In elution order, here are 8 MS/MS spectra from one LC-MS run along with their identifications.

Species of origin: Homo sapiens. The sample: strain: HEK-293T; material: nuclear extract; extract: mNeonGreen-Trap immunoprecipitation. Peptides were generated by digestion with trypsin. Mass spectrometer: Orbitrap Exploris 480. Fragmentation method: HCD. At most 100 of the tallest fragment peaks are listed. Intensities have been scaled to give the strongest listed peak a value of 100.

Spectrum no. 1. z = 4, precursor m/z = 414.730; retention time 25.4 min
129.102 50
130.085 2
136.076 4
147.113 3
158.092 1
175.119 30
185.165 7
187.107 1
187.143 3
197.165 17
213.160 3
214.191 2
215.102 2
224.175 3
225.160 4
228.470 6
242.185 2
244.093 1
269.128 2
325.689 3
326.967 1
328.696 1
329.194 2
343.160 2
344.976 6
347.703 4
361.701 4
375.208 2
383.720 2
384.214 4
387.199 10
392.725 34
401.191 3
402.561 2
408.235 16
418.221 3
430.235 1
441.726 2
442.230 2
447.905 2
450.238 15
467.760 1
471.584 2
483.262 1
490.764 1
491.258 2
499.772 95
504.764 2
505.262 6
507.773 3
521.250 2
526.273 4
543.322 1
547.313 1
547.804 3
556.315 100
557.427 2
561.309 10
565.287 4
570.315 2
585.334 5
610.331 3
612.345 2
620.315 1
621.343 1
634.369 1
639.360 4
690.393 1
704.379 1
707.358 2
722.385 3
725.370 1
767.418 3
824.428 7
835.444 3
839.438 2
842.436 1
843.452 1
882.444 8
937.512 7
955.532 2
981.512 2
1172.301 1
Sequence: TIRVDHVSNYRAPK, 90%
Modified residues: none
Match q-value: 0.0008
Observed mass: 1654.891 Da
Matched peaks:
m/z 129.10: y1-H2O
m/z 130.09: y1-NH3
m/z 136.08: imm Y
m/z 147.11: y1
m/z 187.14: a2
m/z 361.70: b6++
m/z 418.22: y7++
m/z 447.91: b11+++
m/z 467.76: y8++
m/z 471.58: b12+++
m/z 585.33: b5
m/z 634.37: y5
m/z 704.38: b6-H2O
m/z 722.39: b6
m/z 835.44: y7

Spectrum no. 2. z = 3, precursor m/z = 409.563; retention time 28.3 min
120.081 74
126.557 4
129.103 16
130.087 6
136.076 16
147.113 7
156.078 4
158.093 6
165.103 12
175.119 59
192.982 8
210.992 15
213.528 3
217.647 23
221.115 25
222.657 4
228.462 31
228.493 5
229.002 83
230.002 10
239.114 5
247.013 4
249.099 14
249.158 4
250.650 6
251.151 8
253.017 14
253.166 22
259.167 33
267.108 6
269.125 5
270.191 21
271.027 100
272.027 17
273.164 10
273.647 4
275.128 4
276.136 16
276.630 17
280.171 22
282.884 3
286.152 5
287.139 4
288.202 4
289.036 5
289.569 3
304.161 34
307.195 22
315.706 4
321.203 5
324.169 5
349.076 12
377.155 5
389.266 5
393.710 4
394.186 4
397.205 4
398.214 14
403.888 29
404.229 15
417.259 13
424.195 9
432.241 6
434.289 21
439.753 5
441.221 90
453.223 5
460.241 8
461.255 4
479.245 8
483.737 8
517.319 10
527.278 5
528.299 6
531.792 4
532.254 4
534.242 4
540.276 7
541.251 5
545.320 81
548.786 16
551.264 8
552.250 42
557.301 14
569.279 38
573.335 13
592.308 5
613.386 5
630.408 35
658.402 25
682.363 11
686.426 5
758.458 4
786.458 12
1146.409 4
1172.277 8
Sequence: IRFQLQHER, 99%
Modified residues: none
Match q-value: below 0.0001
Observed mass: 1225.667 Da
Matched peaks:
m/z 120.08: imm F
m/z 158.09: y1-NH3
m/z 175.12: y1
m/z 221.12: y3++
m/z 239.11: int HE-CO
m/z 249.10: int HE-H2O
m/z 253.17: b2-NH3
m/z 267.11: int HE
m/z 270.19: b2
m/z 273.16: b4++
m/z 276.14: y4-H2O++
m/z 276.63: y4-NH3++
m/z 286.15: y2-H2O
m/z 304.16: y2
m/z 389.27: a3
m/z 397.21: y6-NH3++
m/z 403.89: precursor-NH3+++
m/z 417.26: b3
m/z 424.20: y3-NH3
m/z 441.22: y3
m/z 479.25: y7++
m/z 545.32: b4
m/z 548.79: y8-NH3++
m/z 551.26: y4-H2O
m/z 552.25: y4-NH3
m/z 557.30: y8++
m/z 569.28: y4
m/z 630.41: a5
m/z 658.40: b5
m/z 682.36: y5
m/z 786.46: b6

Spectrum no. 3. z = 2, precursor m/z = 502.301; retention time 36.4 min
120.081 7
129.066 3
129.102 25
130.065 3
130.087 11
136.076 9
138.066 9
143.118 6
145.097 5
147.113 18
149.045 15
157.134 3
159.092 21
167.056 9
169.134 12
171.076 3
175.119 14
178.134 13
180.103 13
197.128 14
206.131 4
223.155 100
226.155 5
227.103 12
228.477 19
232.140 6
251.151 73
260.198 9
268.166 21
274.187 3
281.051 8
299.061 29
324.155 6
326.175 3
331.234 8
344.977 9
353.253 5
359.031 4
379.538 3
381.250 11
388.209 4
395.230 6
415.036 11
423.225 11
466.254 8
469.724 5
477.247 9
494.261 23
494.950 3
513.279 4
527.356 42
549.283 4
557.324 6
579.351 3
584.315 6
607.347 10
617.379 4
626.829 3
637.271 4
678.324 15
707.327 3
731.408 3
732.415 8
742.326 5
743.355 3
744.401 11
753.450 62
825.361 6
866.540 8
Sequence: HLPEPVAIK, 99%
Modified residues: none
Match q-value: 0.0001
Observed mass: 1002.587 Da
Matched peaks:
m/z 129.10: y1-H2O
m/z 130.09: y1-NH3
m/z 147.11: y1
m/z 169.13: int PV-CO
m/z 197.13: int PV
m/z 223.16: a2
m/z 227.10: int PE
m/z 251.15: b2
m/z 260.20: y2
m/z 268.17: int PVA
m/z 324.16: int PEP
m/z 331.23: y3
m/z 381.25: int PVAI
m/z 423.23: int PEPV
m/z 477.25: b4
m/z 494.26: int PEPVA
m/z 527.36: y5
m/z 607.35: int PEPVAI
m/z 744.40: b7
m/z 753.45: y7
m/z 866.54: y8

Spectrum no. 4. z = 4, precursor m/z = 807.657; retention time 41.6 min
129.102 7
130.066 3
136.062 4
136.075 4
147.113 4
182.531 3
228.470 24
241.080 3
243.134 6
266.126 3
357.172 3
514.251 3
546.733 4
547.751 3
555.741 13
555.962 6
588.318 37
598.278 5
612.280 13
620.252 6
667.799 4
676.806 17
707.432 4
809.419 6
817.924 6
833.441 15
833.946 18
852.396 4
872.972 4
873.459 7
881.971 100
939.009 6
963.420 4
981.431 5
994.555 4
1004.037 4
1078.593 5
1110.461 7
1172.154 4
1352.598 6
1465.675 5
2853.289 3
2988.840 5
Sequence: HQKEAEEEELEIPPQYQAGGSGIHRPVAK, 90%
Modified residues: none
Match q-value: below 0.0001
Observed mass: 3226.599 Da
Matched peaks:
m/z 129.10: y1-H2O
m/z 136.08: imm Y
m/z 147.11: y1
m/z 243.13: int EL
m/z 266.13: b2
m/z 546.73: b9-H2O++
m/z 555.74: b9++
m/z 555.96: y16+++
m/z 588.32: y17+++
m/z 612.28: b10++
m/z 667.80: b11-H2O++
m/z 676.81: b11++
m/z 707.43: y6
m/z 833.44: y16++
m/z 833.95: y16++ M+1
m/z 852.40: b7
m/z 872.97: y17-H2O++
m/z 873.46: y17-NH3++
m/z 881.97: y17++
m/z 963.42: b8-H2O
m/z 981.43: b8
m/z 1078.59: y11
m/z 1110.46: b9
m/z 1352.60: b11
m/z 1465.68: b12

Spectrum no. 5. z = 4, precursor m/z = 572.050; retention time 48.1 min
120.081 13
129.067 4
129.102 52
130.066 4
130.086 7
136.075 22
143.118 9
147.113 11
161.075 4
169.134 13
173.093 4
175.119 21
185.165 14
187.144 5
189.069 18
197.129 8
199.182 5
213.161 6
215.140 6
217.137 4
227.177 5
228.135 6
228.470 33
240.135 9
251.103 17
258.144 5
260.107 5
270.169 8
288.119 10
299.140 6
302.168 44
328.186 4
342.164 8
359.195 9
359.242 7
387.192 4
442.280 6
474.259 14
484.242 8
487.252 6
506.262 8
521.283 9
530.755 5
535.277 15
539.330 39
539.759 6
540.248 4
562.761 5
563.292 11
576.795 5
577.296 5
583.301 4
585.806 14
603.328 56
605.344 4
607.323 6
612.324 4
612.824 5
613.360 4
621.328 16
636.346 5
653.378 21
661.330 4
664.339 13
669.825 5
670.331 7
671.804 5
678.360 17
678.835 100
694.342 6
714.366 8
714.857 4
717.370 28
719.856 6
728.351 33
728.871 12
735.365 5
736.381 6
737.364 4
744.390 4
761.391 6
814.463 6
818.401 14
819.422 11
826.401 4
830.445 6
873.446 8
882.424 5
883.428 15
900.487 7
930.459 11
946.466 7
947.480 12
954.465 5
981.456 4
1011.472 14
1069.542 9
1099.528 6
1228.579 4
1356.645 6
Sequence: KEAGTKEEPVTADVINPM(ox)ALR, 99%
Modified residues: oxidation on M18
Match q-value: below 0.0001
Observed mass: 2284.171 Da
Matched peaks:
m/z 175.12: y1
m/z 240.14: b2-H2O
m/z 258.14: b2
m/z 270.17: y5-CH4SO++
m/z 288.12: int TAD
m/z 302.17: y5++
m/z 328.19: int DVI
m/z 359.20: y6++
m/z 359.24: y3
m/z 442.28: y4-CH4SO
m/z 484.24: int KEEP
m/z 487.25: b5
m/z 535.28: b10++
m/z 539.33: y5-CH4SO
m/z 576.80: b11-H2O++
m/z 577.30: b11-NH3++
m/z 585.81: b11++
m/z 603.33: y5
m/z 612.32: b12-H2O++
m/z 612.82: b12-H2O++ M+1
m/z 621.33: b12++
m/z 653.38: y6-CH4SO
m/z 669.83: b13-H2O++
m/z 670.33: b13-NH3++
m/z 678.84: b13++
m/z 717.37: y6
m/z 719.86: b14-NH3++
m/z 744.39: b7
m/z 830.45: y7
m/z 873.45: b8
m/z 1069.54: b10
m/z 1356.65: b13

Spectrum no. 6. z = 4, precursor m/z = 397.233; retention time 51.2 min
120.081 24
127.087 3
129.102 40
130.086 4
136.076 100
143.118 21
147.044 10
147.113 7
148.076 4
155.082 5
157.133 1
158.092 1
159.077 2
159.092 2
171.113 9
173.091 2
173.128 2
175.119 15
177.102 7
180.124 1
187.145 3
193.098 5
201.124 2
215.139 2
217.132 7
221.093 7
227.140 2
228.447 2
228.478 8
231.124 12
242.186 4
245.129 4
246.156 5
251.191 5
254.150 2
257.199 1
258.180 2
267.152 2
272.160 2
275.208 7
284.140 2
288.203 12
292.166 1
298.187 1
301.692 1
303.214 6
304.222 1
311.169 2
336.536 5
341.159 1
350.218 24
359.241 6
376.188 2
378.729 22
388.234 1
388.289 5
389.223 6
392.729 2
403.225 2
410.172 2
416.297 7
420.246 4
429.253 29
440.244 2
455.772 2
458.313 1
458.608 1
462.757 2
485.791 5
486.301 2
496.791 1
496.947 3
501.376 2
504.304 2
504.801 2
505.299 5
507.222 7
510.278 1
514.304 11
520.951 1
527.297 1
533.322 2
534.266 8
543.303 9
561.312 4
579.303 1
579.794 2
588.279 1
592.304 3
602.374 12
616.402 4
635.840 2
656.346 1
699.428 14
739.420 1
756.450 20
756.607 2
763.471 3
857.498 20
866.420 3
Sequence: EALKHPFFDLLKK, 90%
Modified residues: none
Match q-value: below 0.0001
Observed mass: 1584.903 Da
Matched peaks:
m/z 120.08: imm F
m/z 129.10: y1-H2O
m/z 130.09: y1-NH3
m/z 147.11: y1
m/z 173.09: a2
m/z 251.19: y4++
m/z 257.20: y2-H2O
m/z 258.18: y2-NH3
m/z 275.21: y2
m/z 336.54: y8+++
m/z 388.29: y3
m/z 392.73: precursor-H2O++++
m/z 403.23: b7-H2O++
m/z 455.77: y7++
m/z 501.38: y4
m/z 504.30: y8++
m/z 504.80: y8++ M+1
m/z 534.27: b9-H2O++
m/z 561.31: b5-H2O
m/z 616.40: y5
m/z 763.47: y6
Probable second peptide in the scan: YGLTGPWIKR, 3+, precursor 397.56. Ions: y1 175.12, b2 221.09, y2 303.21, y3 416.30, y4 602.37, y5 699.43, y6 756.45, y7 857.50

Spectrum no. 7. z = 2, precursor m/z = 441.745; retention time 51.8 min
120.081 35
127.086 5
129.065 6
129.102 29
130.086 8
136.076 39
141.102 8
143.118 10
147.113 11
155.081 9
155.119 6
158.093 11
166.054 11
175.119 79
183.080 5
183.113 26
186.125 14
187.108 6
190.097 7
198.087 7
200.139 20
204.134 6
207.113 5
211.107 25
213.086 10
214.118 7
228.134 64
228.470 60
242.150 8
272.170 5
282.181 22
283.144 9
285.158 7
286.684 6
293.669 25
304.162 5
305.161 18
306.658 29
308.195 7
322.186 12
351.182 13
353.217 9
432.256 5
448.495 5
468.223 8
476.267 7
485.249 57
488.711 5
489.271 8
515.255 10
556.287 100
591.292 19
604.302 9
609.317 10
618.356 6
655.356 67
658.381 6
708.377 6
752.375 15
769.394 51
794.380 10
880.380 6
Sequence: LNVAYFR, 99%
Modified residues: none
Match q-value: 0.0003
Observed mass: 881.475 Da
Matched peaks:
m/z 120.08: imm F
m/z 136.08: imm Y
m/z 158.09: y1-NH3
m/z 175.12: y1
m/z 186.13: int NV-CO
m/z 200.14: a2
m/z 211.11: b2-NH3
m/z 214.12: int NV
m/z 228.13: b2
m/z 305.16: y2-NH3
m/z 322.19: y2
m/z 468.22: y3-NH3
m/z 485.25: y3
m/z 556.29: y4
m/z 655.36: y5
m/z 708.38: b6
m/z 752.38: y6-NH3
m/z 769.39: y6

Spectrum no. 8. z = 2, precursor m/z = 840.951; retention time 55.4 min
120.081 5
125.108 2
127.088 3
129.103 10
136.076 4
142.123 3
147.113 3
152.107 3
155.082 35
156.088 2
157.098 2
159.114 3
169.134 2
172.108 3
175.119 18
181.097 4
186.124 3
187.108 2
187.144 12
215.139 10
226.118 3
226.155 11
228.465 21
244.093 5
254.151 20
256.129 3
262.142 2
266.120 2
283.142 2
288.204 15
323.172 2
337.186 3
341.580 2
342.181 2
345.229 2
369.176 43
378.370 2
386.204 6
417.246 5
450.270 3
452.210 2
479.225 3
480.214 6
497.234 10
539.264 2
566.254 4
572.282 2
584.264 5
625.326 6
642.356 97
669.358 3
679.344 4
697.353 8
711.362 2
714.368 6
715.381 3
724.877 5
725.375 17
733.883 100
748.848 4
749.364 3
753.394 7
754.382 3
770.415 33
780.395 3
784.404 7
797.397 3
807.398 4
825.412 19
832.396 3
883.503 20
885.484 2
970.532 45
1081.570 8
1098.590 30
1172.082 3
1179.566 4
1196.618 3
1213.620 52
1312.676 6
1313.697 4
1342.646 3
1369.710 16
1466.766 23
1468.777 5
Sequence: LTPGVDQSLQPQELR, 99%
Modified residues: none
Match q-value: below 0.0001
Observed mass: 1679.887 Da
Matched peaks:
m/z 127.09: int PG-CO
m/z 129.10: int GV-CO
m/z 155.08: int PG
m/z 157.10: int GV
m/z 175.12: y1
m/z 187.14: a2
m/z 215.14: b2
m/z 226.12: int QP
m/z 244.09: int DQ
m/z 254.15: int PGV
m/z 256.13: int TPG
m/z 288.20: y2
m/z 369.18: int PGVD
m/z 417.25: y3
m/z 450.27: b5-H2O
m/z 497.23: int PGVDQ
m/z 584.26: int PGVDQS
m/z 625.33: y5-NH3
m/z 642.36: y5
m/z 711.36: b7
m/z 724.88: y13-H2O++
m/z 725.38: y13-NH3++
m/z 733.88: y13++
m/z 753.39: y6-NH3
m/z 770.42: y6
m/z 780.40: b8-H2O
m/z 784.40: y14++
m/z 883.50: y7
m/z 970.53: y8
m/z 1081.57: y9-NH3
m/z 1098.59: y9
m/z 1213.62: y10
m/z 1312.68: y11
m/z 1369.71: y12
m/z 1466.77: y13